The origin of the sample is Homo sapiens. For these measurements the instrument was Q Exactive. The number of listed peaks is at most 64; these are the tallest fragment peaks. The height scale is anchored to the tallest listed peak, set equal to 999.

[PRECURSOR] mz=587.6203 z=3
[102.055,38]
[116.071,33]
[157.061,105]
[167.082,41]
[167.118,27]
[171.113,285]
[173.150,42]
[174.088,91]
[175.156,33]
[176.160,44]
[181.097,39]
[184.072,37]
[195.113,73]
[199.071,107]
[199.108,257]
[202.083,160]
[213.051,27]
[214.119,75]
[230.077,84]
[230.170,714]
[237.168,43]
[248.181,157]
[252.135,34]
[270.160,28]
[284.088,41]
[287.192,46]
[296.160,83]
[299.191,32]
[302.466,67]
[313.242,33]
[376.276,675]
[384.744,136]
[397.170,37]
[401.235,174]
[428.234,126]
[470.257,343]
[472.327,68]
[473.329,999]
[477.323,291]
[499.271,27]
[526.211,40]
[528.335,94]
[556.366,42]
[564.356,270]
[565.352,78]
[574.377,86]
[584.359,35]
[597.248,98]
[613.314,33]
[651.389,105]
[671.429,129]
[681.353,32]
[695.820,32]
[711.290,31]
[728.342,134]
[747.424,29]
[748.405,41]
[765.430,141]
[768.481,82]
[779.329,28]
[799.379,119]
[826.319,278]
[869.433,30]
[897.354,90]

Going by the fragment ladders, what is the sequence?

In neutral form, the 3+ precursor at m/z 587.6203 has a mass of 1759.839 Da.

Reading the y ions from the C-terminus, with water plus a proton (19.018) as the start:
y1 376.276: +357.258 = K(+229.16)
y2 477.323: +101.047 = T
y3 564.356: +87.033 = S
y4 651.389: +87.033 = S
y5 765.430: +114.041 = N
MH+ minus the last y ion: 995.42 = a stretch of undetermined residues

b ladder (N-terminus first), start = proton (1.007):
b1 397.170: +396.163 = S(+79.97) with the terminal +229.16
b2 526.211: +129.041 = E
b3 597.248: +71.037 = A
b4 711.290: +114.042 = N
b5 826.319: +115.029 = D
b6 897.354: +71.035 = A

The complement of y 765.430 lies 99.07 from b 897.354: V

The peptide matched here is [TMT6plex]-S[Phospho]EANDAVNSSTK[TMT6plex]; its mass is calculated as 1759.840 Da.

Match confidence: 0.99
Peak labels: E immonium (102.055); intact tag (230.170); y1 (376.276); b1 (397.170); b2-H3PO4 (428.234); y2 (477.323); b3-H3PO4 (499.271); b2 (526.211); y3 (564.356); y3 13C (565.352); b3 (597.248); b4-H3PO4 (613.314); y4 (651.389); b4 (711.290); b5-H3PO4 (728.342); y5-H2O (747.424); y5-NH3 (748.405); y5 (765.430); b6-H3PO4 (799.379); b5 (826.319); b6 (897.354)